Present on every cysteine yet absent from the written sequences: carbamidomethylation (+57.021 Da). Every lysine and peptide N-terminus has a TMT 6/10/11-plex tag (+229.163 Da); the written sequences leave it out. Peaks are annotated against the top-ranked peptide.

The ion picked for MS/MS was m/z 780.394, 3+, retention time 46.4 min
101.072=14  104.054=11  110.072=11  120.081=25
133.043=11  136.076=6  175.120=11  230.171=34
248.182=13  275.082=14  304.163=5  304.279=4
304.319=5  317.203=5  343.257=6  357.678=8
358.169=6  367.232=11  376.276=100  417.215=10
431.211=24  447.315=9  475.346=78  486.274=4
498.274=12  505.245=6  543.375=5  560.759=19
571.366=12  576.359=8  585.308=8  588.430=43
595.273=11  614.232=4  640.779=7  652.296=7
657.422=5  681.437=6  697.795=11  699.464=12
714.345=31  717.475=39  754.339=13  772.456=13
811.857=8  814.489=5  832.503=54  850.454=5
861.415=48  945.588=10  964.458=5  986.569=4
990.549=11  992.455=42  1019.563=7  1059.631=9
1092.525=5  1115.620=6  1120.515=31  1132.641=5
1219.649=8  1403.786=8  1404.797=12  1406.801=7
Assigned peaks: Q immonium 101.072, M immonium 104.054, H immonium 110.072, F immonium 120.081, C(cam) immonium 133.043, intact tag 230.171, internal CN 275.082, b4 2+ 357.678, b1 367.232, y1 376.276, b5 2+ 431.211, y2 475.346, b2 498.274, b7 2+ 560.759, b3 585.308, y3 588.430, b8 2+ 640.779, b9 2+ 697.795, y4-H2O 699.464, b4 714.345, y4 717.475, b10 2+ 754.339, b11 2+ 811.857, y5-H2O 814.489, y5 832.503, b5 861.415, y6 945.588, a6 964.458, b6 992.455, y7 1059.631, a7 1092.525, b7 1120.515, y8 1219.649
First choice: HMSEFMQCNLDELVK - firm, 99%
Chemical formula: C95[13C]8H165N23[15N]2O30S3; Share of listed intensity explained: 77%; Cleavages seen: 14 of 14; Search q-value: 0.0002; Observed mass: 2338.160 Da

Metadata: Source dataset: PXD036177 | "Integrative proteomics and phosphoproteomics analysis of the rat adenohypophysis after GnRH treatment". Biological source: Rattus norvegicus. The study asks how gonadotropin-releasing hormone (GnRH) stimulation changes protein abundance and protein phosphorylation in the rat adenohypophysis, in relation to FSH synthesis and secretion. Male rats received a GnRH analog (gonadorelin) or served as negative controls, three pooled replicates per group. Samples were TMT-labelled, combined, fractionated by high-pH HPLC and analysed for the proteome and an IMAC-enriched phosphoproteome. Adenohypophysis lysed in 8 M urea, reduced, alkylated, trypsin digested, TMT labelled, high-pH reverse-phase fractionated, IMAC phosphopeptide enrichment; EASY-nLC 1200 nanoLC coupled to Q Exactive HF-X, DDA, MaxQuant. Experimental condition: material: adenohypophysis; multiplexed conditions: negative control and GnRH (gonadorelin) treated. enzyme=trypsin. Tandem mass spectra were obtained by HCD.